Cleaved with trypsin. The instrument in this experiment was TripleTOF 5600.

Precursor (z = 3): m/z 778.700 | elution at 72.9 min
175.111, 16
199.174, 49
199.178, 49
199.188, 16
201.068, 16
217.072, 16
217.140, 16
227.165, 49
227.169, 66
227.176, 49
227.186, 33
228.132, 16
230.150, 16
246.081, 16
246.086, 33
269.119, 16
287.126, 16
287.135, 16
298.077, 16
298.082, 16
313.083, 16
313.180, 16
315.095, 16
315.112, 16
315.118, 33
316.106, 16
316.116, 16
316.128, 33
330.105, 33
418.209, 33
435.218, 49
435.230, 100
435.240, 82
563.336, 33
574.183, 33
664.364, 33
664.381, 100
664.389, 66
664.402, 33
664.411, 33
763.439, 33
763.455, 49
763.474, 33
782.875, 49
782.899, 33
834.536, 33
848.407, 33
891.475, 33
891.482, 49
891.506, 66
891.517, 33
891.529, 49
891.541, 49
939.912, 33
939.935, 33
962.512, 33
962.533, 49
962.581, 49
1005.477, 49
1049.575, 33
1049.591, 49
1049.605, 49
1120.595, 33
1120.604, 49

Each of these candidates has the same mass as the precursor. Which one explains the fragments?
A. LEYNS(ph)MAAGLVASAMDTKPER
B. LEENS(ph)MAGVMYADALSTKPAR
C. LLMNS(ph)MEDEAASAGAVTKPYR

C fits best. b and y ion matches: 0 for A, 0 for B and 11 for C.

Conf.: 99%
Peak labels: 199.178 a2; 227.176 b2; 287.135 int(ASAG); 316.116 int(DEA); 418.209 y3-NH3; 435.240 y3; 563.336 y4; 664.381 y5; 763.439 y6; 782.875 y15 2+; 848.407 y16 2+; 891.506 y8; 939.935 y18-H3PO4 2+; 962.533 y9; 1049.575 y10; 1120.604 y11